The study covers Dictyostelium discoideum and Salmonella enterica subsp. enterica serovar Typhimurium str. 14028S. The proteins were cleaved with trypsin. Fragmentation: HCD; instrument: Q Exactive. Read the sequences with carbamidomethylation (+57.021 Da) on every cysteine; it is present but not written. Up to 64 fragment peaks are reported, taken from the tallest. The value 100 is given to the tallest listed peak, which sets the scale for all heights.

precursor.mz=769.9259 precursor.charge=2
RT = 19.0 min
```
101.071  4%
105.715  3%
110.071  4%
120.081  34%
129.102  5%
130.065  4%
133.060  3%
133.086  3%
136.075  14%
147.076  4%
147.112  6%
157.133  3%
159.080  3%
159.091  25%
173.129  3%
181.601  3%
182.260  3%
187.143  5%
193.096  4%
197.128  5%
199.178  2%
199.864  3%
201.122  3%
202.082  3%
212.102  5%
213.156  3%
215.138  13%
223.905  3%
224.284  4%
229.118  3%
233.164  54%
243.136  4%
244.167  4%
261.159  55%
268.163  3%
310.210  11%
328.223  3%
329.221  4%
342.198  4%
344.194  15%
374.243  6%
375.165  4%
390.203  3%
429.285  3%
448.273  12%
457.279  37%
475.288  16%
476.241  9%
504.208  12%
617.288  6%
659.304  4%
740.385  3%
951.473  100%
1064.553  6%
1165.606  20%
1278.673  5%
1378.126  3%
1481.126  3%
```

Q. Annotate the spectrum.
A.
* 147.11 = y1 +K
* 448.27 = y4 +LST
* 740.39 = y6 +YE
* 951.47 = y8 +PN
* 476.24 = y8++
* 1064.55 = y9 +I
* 1165.61 = y10 +T
* 1278.67 = y11 +I
* 261.16 = b2 +LF
* 374.24 = b3 +I
* 475.29 = b4 +T
* 129.10 = y1-H2O
* 457.28 = b4-H2O
* 233.16 = a2
* 173.13 = internal-LS-CO
* 187.14 = internal-IT-CO
* 197.13 = internal-IT-H2O
* 201.12 = internal-LS
* 212.10 = internal-PN
* 215.14 = internal-IT
* 310.21 = internal-ITI-H2O
* 328.22 = internal-ITI
* 375.17 = internal-PNY
* 504.21 = internal-PNYE
* 617.29 = internal-PNYEL
* 120.08 = immonium F
* 136.08 = immonium Y

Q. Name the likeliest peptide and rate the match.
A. LFITIPNYELSTK
P(correct): 0.99

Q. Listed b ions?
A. b2, b3 and b4.

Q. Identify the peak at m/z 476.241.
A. m/z 476.241: y8++, the last 8 residues (PNYELSTK), charge 2+.

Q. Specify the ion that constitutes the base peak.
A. m/z 951.473 corresponds to y8, i.e. the last 8 residues (PNYELSTK), charge 1+.

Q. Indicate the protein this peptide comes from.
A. EGF-like domain-containing protein (DDB_G0270704, Q55CK5, Dictyostelium discoideum), residues 260 to 272.